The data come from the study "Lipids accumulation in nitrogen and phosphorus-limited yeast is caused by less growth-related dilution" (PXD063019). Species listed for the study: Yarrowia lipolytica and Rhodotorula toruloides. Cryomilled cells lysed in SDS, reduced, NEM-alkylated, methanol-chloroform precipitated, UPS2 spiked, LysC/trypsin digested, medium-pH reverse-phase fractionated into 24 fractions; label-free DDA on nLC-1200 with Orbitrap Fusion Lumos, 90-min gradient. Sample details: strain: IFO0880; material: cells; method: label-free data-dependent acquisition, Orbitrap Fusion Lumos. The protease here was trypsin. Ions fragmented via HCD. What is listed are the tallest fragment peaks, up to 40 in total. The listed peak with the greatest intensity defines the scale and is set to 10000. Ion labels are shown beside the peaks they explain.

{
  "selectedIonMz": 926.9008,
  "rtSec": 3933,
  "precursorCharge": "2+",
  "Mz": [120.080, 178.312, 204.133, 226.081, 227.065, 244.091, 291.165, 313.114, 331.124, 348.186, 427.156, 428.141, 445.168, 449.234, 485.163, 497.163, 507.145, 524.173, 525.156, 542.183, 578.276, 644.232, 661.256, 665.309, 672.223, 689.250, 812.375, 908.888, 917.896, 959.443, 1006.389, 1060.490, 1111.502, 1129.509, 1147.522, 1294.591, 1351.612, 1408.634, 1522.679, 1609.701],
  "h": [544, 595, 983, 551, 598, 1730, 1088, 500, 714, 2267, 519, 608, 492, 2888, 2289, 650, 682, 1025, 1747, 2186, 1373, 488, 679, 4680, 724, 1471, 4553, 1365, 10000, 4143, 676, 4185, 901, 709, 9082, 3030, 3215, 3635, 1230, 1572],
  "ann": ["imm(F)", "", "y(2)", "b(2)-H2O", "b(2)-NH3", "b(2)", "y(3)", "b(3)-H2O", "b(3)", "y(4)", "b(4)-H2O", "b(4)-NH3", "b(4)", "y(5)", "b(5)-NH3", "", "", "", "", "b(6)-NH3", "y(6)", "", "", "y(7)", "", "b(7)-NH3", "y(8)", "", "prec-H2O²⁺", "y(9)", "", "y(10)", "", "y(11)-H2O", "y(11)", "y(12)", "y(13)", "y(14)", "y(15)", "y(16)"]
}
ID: QN[Deamidated]SNGGFSTFFSETGSGK
How sure: highly likely
Close rivals: Q[Deamidated]NSNGGFSTFFSETGSGK, less likely
The peaks do not settle the modification site.
PTMs: deamidation on N2; Formula: C79H113N21O31; Precursor mass error: -2.2 ppm; Cleavages seen: 15 of 17; Order not shown by the fragments: Q1-N2, G17-K18